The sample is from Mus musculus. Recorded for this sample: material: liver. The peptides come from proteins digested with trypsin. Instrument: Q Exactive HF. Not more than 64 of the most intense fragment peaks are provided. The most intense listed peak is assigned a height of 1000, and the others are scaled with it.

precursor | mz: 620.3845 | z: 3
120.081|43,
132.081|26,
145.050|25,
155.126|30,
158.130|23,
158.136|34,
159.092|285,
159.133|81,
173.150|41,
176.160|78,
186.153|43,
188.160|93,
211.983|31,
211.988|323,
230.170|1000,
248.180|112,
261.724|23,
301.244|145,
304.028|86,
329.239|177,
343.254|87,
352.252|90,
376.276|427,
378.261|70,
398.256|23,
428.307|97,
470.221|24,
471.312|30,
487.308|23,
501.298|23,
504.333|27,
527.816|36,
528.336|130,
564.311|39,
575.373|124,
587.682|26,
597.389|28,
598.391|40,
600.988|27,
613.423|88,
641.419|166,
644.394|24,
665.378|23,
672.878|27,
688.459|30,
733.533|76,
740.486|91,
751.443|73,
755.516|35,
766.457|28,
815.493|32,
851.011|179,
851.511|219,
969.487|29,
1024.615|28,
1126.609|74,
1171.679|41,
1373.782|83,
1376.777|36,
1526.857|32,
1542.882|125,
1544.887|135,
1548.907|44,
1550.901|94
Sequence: (+229.16)-VVFIFGPDK(+229.16)K(+229.16), carrying a sodium ion in place of a proton (+21.982 Da) at an undetermined site
Conf.: 90%
From protein: Peroxiredoxin-6 (Prdx6, O08709)
Position in protein: 133-142
Protein's organism: Mus musculus
Fragment ions: 230.170: whole tag; 376.276: y1; 329.239: b1; 301.244: a1; 575.373: b3; 428.307: b2; 733.533: y2; 1126.609: b8; 120.081: F immonium; 1171.679: y6; 688.459: b4; 1024.615: y5